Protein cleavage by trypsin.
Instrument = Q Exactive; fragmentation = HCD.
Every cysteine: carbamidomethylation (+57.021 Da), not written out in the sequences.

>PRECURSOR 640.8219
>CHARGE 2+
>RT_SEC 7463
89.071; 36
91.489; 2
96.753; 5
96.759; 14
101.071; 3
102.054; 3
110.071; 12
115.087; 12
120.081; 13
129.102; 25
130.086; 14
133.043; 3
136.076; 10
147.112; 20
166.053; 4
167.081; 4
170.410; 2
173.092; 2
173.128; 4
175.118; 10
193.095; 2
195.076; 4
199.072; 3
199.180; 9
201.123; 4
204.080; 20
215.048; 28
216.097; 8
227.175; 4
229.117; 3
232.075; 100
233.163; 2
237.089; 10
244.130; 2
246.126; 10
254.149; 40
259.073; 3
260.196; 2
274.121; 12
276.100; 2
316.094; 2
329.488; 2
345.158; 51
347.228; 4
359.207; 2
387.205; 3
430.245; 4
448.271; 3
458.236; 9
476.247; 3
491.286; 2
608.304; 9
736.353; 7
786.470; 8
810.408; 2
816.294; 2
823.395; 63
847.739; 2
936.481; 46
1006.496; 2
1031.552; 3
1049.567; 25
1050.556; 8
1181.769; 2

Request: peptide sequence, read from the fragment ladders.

Taking the precursor at m/z 640.8219 with its charge of 2+, we get a neutral mass of 1279.629 Da.

The y series is read from the C-terminus and starts from water plus a proton (19.018):
y1 147.112: +128.094 = K
y2 260.196: +113.084 = L/I
y3 347.228: +87.032 = S
y4 448.271: +101.043 = T
y5 608.304: +160.033 = C(+57.02)
y7 823.395: +215.091 = a gap consistent with N + T, or Q + S
y8 936.481: +113.086 = L/I
y9 1049.567: +113.086 = L/I
Difference between MH+ and the last y ion: 231.07 = a gap consistent with A + C(+57.02)

b ladder from the N-terminus, baseline proton = 1.007:
b2 232.075: +231.068 = a gap consistent with A + C(+57.02)
b3 345.158: +113.083 = L/I

Combined: [gap 231.068]LL[gap 215.091]CTSLK. These steps give only the mass of each gap. L = Leu or Ile.

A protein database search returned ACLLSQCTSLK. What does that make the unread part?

231.068 = AC(+57.02) (calculated 231.068)
215.091 = SQ (calculated 215.091)
Total: 1279.626 Da calculated, 1279.629 Da from the precursor.

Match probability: 99%
Peaks accounted for: 147.112 y_1, 260.196 y_2, 347.228 y_3, 448.271 y_4, 608.304 y_5, 823.395 y_7, 936.481 y_8, 1049.567 y_9, 232.075 b_2, 345.158 b_3, 129.102 y_1-H2O, 130.086 y_1-NH3, 1031.552 y_9-H2O, 204.080 a_2, 173.128 int(LS-CO), 199.180 int(LL-CO), 201.123 int(LS), 216.097 int(SQ), 227.175 int(LL), 246.126 int(CL-CO), 274.121 int(CL), 387.205 int(CLL), 101.071 imm Q, 133.043 imm C(cam)